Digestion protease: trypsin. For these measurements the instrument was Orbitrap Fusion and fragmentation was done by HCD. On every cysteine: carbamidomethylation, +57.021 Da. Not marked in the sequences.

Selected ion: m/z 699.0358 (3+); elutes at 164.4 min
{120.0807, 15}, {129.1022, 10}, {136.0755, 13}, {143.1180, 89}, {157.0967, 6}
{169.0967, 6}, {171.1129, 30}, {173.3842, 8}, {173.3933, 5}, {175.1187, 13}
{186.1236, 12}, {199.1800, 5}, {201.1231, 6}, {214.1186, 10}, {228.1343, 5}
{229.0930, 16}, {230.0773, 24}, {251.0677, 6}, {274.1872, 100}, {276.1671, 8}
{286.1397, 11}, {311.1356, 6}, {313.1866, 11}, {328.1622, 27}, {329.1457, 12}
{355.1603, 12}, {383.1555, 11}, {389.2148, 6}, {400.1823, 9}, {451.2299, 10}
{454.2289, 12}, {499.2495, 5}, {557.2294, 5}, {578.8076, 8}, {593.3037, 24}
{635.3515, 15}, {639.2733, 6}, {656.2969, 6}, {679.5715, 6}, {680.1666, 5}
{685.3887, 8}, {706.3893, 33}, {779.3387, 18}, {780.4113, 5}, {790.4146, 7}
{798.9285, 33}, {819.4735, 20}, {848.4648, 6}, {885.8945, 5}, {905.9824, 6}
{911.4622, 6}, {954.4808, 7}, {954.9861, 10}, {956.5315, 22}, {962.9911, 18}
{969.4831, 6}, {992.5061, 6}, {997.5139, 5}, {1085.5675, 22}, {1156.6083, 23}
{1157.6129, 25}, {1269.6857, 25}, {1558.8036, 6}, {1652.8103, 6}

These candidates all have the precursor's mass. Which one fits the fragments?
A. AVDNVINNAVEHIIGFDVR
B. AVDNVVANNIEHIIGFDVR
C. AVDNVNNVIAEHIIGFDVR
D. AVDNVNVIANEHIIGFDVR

Option C. Matched b and y ions per candidate: 17 for A, 17 for B, 21 for C and 17 for D.

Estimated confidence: firm
What each peak is: 120.0807 -> Imm-F; 143.1180 -> a2; 171.1129 -> b2; 175.1187 -> y1; 186.1236 -> internal NV-CO; 214.1186 -> internal NV; 229.0930 -> internal NN; 230.0773 -> internal DN; 274.1872 -> y2; 286.1397 -> b3; 328.1622 -> internal NVN; 329.1457 -> internal VDN; 383.1555 -> b4-NH3; 389.2148 -> y3; 400.1823 -> b4; 451.2299 -> internal IAEH; 499.2495 -> b5; 578.8076 -> y10++; 593.3037 -> y5; 635.3515 -> y11++; 706.3893 -> y6; 780.4113 -> b15++; 790.4146 -> y14-NH3++; 798.9285 -> y14++; 819.4735 -> y7; 848.4648 -> y15++; 911.4622 -> b17++; 954.4808 -> y17-NH3++; 954.9861 -> y17-NH3++ M+1; 956.5315 -> y8; 962.9911 -> y17++; 992.5061 -> b10-H2O; 1085.5675 -> y9; 1156.6083 -> y10; 1157.6129 -> y10 M+1; 1269.6857 -> y11